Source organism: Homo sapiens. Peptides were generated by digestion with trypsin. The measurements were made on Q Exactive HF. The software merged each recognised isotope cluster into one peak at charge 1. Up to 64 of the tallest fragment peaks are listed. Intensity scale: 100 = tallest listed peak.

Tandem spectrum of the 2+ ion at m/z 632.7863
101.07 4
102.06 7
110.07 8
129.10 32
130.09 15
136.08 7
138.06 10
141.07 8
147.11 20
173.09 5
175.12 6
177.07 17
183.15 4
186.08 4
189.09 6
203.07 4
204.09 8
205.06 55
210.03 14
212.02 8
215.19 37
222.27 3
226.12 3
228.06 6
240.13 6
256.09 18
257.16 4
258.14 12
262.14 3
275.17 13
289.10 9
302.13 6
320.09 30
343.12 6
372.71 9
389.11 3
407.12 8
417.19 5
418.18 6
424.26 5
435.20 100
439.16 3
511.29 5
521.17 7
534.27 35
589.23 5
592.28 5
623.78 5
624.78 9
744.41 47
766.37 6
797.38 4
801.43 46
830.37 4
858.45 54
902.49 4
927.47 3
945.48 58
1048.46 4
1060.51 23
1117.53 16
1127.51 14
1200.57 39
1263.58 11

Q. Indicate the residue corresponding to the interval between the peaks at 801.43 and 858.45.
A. The distance between the peaks is 57.02, which fits the residue mass of glycine (G), 57.02.

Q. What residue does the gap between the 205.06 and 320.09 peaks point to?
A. Gap: 115.03 | Match: aspartate (D) | Residue mass: 115.03

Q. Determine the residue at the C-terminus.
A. Lysine (K)

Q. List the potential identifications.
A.
1. M(+15.99)GDSGGPLVC(+57.02)QK | 0.99

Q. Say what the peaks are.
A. 101.07 imm(Q) | 129.10 y(1)-H2O | 130.09 y(1)-NH3 | 141.07 b(2)-CH4SO | 147.11 y(1) | 177.07 a(2) | 203.07 internal-DS | 205.06 b(2) | 256.09 b(3)-CH4SO | 257.16 y(2)-H2O | 258.14 y(2)-NH3 | 275.17 y(2) | 289.10 internal-C(+57.02)Q | 320.09 b(3) | 343.12 b(4)-CH4SO | 372.71 y(6)++ | 389.11 b(4)-H2O | 407.12 b(4) | 417.19 y(3)-H2O | 418.18 y(3)-NH3 | 435.20 y(3) | 521.17 b(6) | 534.27 y(4) | 623.78 precursor-H2O++ | 744.41 y(6) | 766.37 b(9)-CH4SO | 801.43 y(7) | 830.37 b(9) | 858.45 y(8) | 927.47 y(9)-H2O | 945.48 y(9) | 1060.51 y(10) | 1117.53 y(11)

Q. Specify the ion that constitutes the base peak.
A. The signal at m/z 435.20 is annotated y(3): the last 3 residues (CQK), charge 1+.